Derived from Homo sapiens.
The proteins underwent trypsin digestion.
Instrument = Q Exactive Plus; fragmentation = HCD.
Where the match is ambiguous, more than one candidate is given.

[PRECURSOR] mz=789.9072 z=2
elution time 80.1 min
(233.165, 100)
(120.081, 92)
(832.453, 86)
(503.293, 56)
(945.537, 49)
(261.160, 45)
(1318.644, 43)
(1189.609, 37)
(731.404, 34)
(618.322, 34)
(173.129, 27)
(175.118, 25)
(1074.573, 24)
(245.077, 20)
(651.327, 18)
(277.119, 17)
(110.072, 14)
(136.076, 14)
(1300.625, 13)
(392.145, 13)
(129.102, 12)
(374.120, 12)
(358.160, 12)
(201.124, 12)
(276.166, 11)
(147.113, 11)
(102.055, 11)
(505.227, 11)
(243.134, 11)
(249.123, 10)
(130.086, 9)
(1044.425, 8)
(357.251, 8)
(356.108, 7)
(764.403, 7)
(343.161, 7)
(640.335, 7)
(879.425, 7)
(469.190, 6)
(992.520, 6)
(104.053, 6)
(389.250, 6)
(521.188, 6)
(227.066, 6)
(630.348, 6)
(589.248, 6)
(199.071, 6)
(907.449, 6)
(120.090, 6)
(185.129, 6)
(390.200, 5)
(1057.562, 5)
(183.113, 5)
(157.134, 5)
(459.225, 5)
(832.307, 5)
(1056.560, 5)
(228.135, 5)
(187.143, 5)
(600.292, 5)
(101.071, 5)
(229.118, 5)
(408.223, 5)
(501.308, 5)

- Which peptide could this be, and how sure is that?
  #1 LFEDELTLDNLTR (prob. 99%)

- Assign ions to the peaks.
  - 175.118: y1
- 276.166: y2
- 389.250: y3
- 503.293: y4
- 618.322: y5
- 731.404: y6
- 832.453: y7
- 945.537: y8
- 1074.573: y9
- 1189.609: y10
- 1318.644: y11
- 261.160: b2
- 390.200: b3
- 505.227: b4
- 408.223: y7-NH3++
- 1056.560: y9-H2O
- 1057.562: y9-NH3
- 1300.625: y11-H2O
- 233.165: a2
- 201.124: internal-LD-CO
- 227.066: internal-ED-H2O
- 228.135: internal-NL
- 229.118: internal-LD
- 243.134: internal-EL
- 245.077: internal-ED
- 249.123: internal-FE-CO
- 277.119: internal-FE
- 343.161: internal-LDN
- 356.108: internal-EDE-H2O
- 358.160: internal-DEL
- 374.120: internal-EDE
- 392.145: internal-FED
- 521.188: internal-FEDE
- 102.055: Imm-E
- 120.081: Imm-F